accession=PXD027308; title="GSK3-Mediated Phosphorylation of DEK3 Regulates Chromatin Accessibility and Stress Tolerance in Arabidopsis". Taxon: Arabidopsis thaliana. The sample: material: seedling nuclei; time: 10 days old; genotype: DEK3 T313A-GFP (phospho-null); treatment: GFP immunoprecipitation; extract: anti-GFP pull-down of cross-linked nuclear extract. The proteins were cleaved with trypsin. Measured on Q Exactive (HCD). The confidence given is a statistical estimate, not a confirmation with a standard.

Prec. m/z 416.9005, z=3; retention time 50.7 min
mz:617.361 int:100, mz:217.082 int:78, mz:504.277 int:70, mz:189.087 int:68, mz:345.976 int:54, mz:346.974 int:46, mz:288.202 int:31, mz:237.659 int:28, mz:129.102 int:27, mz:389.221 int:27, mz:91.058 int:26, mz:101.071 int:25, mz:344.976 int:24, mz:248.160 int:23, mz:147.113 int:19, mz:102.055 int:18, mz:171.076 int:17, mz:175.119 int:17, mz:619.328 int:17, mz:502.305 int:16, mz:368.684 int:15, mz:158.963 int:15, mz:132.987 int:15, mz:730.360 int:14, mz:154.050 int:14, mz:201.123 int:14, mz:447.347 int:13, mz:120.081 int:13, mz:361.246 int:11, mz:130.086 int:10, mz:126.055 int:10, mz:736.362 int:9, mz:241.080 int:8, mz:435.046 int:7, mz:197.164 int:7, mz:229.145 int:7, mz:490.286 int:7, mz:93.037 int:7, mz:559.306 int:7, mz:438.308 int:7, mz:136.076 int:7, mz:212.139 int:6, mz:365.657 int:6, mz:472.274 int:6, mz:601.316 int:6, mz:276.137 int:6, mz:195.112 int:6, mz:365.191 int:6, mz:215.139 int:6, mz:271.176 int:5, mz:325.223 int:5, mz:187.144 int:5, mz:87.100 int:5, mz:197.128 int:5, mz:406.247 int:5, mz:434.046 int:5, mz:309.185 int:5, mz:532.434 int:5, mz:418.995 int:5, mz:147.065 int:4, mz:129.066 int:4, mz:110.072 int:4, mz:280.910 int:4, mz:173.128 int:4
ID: KM[Oxidation]IIQEELTK
Confidence in the match: high
Formula: C54H97N13O18S
Explained intensity: 25%
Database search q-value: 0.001
Order not fixed by the main ion series: K1-M2
Peak identities:
m/z 147.113: y1
m/z 248.160: y2
m/z 361.246: y3
m/z 490.286: y4
m/z 619.328: y5
m/z 276.137: b2
m/z 389.221: b3
m/z 195.112: b3^2+
m/z 502.305: b4
m/z 129.102: y1-H2O
m/z 130.086: y1-NH3
m/z 472.274: y4-H2O
m/z 601.316: y5-H2O
m/z 730.360: y6-NH3
m/z 365.191: y6-H2O^2+
m/z 212.139: b2-CH4SO
m/z 325.223: b3-CH4SO
m/z 438.308: b4-CH4SO
m/z 101.071: imm. Q
m/z 102.055: imm. E